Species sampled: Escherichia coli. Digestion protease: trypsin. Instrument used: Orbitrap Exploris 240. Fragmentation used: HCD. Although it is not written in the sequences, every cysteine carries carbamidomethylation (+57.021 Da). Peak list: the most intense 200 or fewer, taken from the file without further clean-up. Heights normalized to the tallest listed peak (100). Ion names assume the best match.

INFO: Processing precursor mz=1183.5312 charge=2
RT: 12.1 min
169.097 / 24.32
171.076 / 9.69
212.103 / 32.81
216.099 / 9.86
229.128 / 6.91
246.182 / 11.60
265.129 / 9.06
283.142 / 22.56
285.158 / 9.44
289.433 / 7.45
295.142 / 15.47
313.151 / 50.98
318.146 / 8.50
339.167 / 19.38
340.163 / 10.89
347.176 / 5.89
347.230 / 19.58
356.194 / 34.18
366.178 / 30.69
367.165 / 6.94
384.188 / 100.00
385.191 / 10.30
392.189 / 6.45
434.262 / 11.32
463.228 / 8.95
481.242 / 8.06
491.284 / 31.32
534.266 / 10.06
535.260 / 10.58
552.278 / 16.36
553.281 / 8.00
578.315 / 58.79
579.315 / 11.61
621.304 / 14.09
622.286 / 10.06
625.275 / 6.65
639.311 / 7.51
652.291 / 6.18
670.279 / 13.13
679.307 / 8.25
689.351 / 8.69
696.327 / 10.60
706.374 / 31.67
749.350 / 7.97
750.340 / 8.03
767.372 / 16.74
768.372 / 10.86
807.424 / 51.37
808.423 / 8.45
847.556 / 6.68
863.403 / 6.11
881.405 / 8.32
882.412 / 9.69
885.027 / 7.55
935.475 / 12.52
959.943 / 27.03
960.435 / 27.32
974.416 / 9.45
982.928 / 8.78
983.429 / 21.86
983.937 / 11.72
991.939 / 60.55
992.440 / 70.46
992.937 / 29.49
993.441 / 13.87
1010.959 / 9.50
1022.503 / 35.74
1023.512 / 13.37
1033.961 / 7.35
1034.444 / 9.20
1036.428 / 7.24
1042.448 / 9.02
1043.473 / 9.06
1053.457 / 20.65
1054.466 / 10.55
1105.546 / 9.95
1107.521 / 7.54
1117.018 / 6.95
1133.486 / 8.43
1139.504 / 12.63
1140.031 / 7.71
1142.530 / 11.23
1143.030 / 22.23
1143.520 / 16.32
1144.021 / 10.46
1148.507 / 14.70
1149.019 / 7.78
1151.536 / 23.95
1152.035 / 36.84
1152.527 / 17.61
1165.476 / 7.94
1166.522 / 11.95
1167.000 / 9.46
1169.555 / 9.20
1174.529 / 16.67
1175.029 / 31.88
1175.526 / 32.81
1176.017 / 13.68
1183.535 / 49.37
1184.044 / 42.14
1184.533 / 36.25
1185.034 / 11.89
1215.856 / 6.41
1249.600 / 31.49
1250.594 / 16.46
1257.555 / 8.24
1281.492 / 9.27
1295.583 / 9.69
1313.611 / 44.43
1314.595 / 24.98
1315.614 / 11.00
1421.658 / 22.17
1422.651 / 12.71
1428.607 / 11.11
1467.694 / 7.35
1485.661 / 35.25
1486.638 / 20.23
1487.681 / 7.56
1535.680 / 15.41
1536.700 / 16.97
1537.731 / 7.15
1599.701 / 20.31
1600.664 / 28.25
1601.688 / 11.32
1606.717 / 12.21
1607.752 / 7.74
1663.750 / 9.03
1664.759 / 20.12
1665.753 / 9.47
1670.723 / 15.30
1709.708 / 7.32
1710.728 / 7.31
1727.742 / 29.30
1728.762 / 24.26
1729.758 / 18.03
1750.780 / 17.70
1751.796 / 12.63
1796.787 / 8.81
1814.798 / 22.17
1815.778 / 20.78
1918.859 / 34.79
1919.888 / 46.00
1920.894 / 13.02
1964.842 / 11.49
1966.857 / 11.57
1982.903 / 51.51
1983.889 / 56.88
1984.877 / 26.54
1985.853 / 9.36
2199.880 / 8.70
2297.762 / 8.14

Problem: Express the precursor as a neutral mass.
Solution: In daltons, 2365.048, from (m/z − 1.00728) × 2.

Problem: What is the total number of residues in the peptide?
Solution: Length: 25 residues.

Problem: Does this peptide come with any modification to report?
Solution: Affirmative: oxidation on M15.

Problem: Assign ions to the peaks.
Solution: 384.19 b4 | 992.44 y21²⁺ iso1 | 991.94 y21²⁺ | 578.32 y6 | 1982.90 y21 | 807.42 y8 | 313.15 internal PNT | 1183.54 precursor²⁺ | 1313.61 y13 | 1184.04 precursor²⁺ iso1 | 1022.50 y10 | 1485.66 y15 | 356.19 a4 | 212.10 internal PN | 1175.53 precursor-NH3²⁺ iso1 | 1175.03 precursor-NH3²⁺ | 706.37 y7 | 1249.60 y13-CH4SO | 491.28 y5 | 366.18 b4-H2O | 992.94 y21²⁺ iso2 | 1727.74 y18 | 959.94 y21-CH4SO²⁺ | 169.10 b2 | 1151.54 y11-H2O | 283.14 b3 | 1421.66 y15-CH4SO | 1814.80 y19 | 983.43 y21-NH3²⁺ | 1053.46 b12 | 1599.70 y16 | 347.23 y3 | 1750.78 y19-CH4SO | 767.37 b9 | 1174.53 precursor-H2O²⁺ | 1250.59 y13-CH4SO iso1 | 552.28 b6 | 295.14 internal PNT-H2O | 1670.72 y17 | 621.30 b7-H2O | 993.44 y21²⁺ iso3 | 1023.51 y10 iso1 | 1422.65 y15-CH4SO iso1 | 1139.50 y24-NH3²⁺ | 1751.80 y19-CH4SO iso1 | 935.48 y9 | 983.94 y21-NH3²⁺ iso1 | 579.32 y6 iso1 | 246.18 y2 | 1964.84 y21-H2O | 434.26 y4 | 1428.61 y14 | 768.37 b9 iso1 | 696.33 b8 | 535.26 b6-NH3 | 1054.47 b12 iso1 | 385.19 b4 iso1 | 622.29 b7-NH3 | 534.27 b6-H2O | 1105.55 y11-CH4SO | 216.10 internal NT | 1295.58 y13-H2O | 1169.56 y11 | 265.13 b3-H2O | 1663.75 y18-CH4SO | 1042.45 y22²⁺ | 463.23 b5-H2O | 1796.79 y19-H2O | 982.93 y21-H2O²⁺ | 689.35 y7-NH3 | 808.42 y8 iso1 | 881.41 b10 | 679.31 b8-NH3 | 481.24 b5 | 750.34 b9-NH3 | 553.28 b6 iso1 | 749.35 b9-H2O | 639.31 b7 | 1033.96 y22-NH3²⁺ | 1709.71 y18-H2O | 1036.43 b12-NH3 | 367.17 b4-NH3 | 863.40 b10-H2O

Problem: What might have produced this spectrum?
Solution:
#1 APNTPASGANGDGSM(+15.99)SQTQSGSTVK: firm, 99%

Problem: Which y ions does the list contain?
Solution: y2, y3, y4, y5, y6, y7, y8, y9, y10, y11, y13, y14, y15, y16, y17, y18, y19, y21 and y22.